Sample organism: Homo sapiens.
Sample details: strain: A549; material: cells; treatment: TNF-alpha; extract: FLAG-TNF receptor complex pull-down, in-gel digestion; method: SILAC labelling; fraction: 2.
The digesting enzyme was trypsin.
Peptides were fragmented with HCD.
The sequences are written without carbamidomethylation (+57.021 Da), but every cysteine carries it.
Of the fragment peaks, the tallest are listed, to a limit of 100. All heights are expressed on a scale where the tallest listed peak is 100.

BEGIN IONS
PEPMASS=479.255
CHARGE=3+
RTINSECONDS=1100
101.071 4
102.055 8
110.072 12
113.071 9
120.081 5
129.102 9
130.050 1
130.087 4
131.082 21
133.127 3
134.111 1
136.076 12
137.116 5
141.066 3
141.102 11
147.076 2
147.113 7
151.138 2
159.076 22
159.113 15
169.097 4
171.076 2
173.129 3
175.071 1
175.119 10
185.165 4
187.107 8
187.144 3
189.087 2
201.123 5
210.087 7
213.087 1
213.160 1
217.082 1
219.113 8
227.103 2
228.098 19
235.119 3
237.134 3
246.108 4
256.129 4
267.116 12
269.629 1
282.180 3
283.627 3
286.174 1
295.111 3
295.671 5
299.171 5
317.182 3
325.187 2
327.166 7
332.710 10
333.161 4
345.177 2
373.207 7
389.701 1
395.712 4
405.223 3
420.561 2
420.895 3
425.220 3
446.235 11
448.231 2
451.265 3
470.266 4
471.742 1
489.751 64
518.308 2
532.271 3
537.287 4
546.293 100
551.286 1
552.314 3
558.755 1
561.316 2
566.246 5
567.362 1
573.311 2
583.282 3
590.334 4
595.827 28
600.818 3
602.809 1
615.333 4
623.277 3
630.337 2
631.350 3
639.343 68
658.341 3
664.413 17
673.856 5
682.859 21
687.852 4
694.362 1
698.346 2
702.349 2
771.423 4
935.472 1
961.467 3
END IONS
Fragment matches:
mz,ion
175.12,y1 +R
590.33,y5
295.67,y5++
395.71,y7++ +AE
446.24,y8++ +T
489.75,y9++ +S
546.29,y10++ +I
595.83,y11++ +V
639.34,y12++ +S
682.86,y13++ +S
159.08,b2 +AS
246.11,b3 +S
345.18,b4 +V
573.31,y5-NH3
702.35,y6-NH3
961.47,y9-NH3
537.29,y10-H2O++
630.34,y12-H2O++
673.86,y13-H2O++
141.07,b2-H2O
228.10,b3-H2O
327.17,b4-H2O
131.08,a2
317.18,a4
147.08,SS-CO internal
159.11,SV-CO internal
169.10,SV-H2O internal
171.08,ST-H2O internal
173.13,IS-CO internal
175.07,SS internal
185.17,VI-CO internal
187.11,SV internal
189.09,ST internal
201.12,IS internal
213.16,VI internal
373.21,ISTA internal
102.06,E immonium
Likeliest peptide: ASSVISTAEGTTRR, near certain
PTMs: none
Source protein: Girdin (CCDC88A, Q3V6T2)
Residues: 1805-1818
Stretches of unproven order: A8-E9, G10-R13